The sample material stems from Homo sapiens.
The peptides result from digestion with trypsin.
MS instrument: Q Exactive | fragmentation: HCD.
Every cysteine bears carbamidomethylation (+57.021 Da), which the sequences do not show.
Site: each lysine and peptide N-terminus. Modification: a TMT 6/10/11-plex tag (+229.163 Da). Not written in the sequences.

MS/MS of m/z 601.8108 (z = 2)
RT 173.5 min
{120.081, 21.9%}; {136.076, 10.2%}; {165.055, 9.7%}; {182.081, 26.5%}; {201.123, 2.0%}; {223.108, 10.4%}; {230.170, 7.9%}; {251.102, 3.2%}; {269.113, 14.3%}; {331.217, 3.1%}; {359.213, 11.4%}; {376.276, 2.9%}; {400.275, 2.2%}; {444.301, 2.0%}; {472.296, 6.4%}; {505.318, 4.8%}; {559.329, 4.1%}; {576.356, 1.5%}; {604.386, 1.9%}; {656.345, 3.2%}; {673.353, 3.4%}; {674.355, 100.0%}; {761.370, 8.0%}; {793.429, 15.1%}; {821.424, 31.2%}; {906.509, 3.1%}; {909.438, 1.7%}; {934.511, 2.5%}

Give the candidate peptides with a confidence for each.
1. ELSDFISY, 0.99

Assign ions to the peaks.
182.08 → y1
269.11 → y2
359.21 → b1
472.30 → b2
559.33 → b3
674.36 → b4
821.42 → b5
934.51 → b6
251.10 → y2-H2O
656.35 → b4-H2O
331.22 → a1
444.30 → a2
793.43 → a5
906.51 → a6
201.12 → internal-LS
120.08 → imm. F
136.08 → imm. Y
230.17 → cleaved tag

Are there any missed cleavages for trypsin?
Count: 0.